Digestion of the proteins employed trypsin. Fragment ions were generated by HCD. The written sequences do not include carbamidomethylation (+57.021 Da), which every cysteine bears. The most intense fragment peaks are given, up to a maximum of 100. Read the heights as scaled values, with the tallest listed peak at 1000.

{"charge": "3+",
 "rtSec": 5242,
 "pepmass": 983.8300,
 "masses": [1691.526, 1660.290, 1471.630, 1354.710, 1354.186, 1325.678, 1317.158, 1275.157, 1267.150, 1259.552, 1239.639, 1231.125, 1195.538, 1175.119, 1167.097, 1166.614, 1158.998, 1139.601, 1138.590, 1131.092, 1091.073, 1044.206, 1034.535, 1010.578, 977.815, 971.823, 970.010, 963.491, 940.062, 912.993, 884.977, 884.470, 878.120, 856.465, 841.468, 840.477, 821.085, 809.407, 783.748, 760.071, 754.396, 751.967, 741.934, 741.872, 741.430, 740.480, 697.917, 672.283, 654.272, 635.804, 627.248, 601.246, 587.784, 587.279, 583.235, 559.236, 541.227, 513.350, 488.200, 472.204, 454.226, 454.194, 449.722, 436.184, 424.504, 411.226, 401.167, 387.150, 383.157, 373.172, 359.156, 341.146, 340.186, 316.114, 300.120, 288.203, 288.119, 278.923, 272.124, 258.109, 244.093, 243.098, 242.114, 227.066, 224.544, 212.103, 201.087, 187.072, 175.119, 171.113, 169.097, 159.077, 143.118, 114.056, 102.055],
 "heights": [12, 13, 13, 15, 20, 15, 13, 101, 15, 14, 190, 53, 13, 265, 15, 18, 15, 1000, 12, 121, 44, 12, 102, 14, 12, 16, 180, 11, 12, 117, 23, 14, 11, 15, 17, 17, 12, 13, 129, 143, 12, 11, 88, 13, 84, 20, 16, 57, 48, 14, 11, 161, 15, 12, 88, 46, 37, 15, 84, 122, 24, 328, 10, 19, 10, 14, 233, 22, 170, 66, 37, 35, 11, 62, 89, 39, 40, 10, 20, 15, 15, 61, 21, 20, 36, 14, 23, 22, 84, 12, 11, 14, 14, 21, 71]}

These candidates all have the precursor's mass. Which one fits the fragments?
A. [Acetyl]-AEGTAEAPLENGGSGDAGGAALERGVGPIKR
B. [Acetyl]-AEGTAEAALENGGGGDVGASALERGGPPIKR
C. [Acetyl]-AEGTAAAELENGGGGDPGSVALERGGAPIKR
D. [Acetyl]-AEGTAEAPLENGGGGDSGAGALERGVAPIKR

[Acetyl]-AEGTAEAPLENGGGGDSGAGALERGVAPIKR, choice D. Matches (b and y ions) = 20 for A, 16 for B, 12 for C and 23 for D.

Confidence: firm, 99%
Explained peaks:
mz,ion
102.055,immonium E
114.056,b1+
143.118,internal VA-CO
159.077,internal GT
169.097,internal AP
171.113,internal VA
175.119,y1+
187.072,internal EG
201.087,internal AE
243.098,b2+
244.093,internal EN
272.124,a3+
288.119,internal EGT
300.120,b3+
340.186,internal PLE
359.156,internal EGTA
373.172,a4+
383.157,b4-H2O+
401.167,b4+
411.226,internal EAPL
454.194,b5-H2O+
454.226,internal PLEN
472.204,b5+
513.350,y4+
583.235,b6-H2O+
601.246,b6+
654.272,b7-H2O+
672.283,b7+
697.917,y14++
740.480,y7+
741.430,y15++
741.934,y15++ isotope
884.470,y19++
884.977,y19++ isotope
912.993,y20++
970.010,y21++
977.815,p-H2O+++
1034.535,y22++
1091.073,y23++
1131.092,y24-NH3++
1139.601,y24++
1166.614,y25-NH3++
1175.119,y25++
1231.125,y26-NH3++
1239.639,y26++
1275.157,y27++
1317.158,y28-NH3++
1325.678,y28++
1354.186,y29++